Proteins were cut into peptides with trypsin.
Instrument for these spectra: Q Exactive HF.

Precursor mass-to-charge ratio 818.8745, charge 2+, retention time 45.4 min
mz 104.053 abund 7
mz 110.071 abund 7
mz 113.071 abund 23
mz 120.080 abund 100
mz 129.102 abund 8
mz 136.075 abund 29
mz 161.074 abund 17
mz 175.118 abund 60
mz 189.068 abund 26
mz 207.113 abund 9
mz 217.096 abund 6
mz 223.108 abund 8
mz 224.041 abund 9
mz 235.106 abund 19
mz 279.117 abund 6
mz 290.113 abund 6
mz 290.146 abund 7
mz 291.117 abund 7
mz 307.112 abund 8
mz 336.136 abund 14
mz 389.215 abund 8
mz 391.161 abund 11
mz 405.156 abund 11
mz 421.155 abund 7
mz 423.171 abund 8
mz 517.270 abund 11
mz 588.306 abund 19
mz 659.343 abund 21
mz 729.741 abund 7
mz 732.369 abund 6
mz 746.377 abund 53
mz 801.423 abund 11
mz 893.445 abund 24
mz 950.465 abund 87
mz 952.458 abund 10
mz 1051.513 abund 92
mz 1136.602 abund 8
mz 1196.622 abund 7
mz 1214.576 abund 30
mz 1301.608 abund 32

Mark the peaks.
y1 +R (175.118), y2 +D (290.146), y3 +V (389.215), y4 +Q (517.270), y5 +A (588.306), y6 +A (659.343), y7 +S (746.377), y8 +F (893.445), y9 +G (950.465), y10 +T (1051.513), y11 +Y (1214.576), y12 +S (1301.608), b2 +GM (189.068), b3 +F (336.136), b4 +S (423.171), b4-H2O (405.156), a2 (161.074), internal FS-CO (207.113), internal FS-H2O (217.096), internal FS (235.106), internal MF (279.117), imm(M) (104.053), imm(F) (120.080), imm(Y) (136.075)

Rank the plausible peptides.
1) GMFSYTGFSAAQVDR [high, 99%]

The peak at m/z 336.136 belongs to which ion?
The peak at m/z 336.136 is b3: the first 3 residues (GMF), charge 1+.

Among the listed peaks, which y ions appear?
y1, y2, y3, y4, y5, y6, y7, y8, y9, y10, y11 and y12.

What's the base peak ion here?
The peak at m/z 120.080 is assigned to imm(F), which represents the immonium ion of phenylalanine.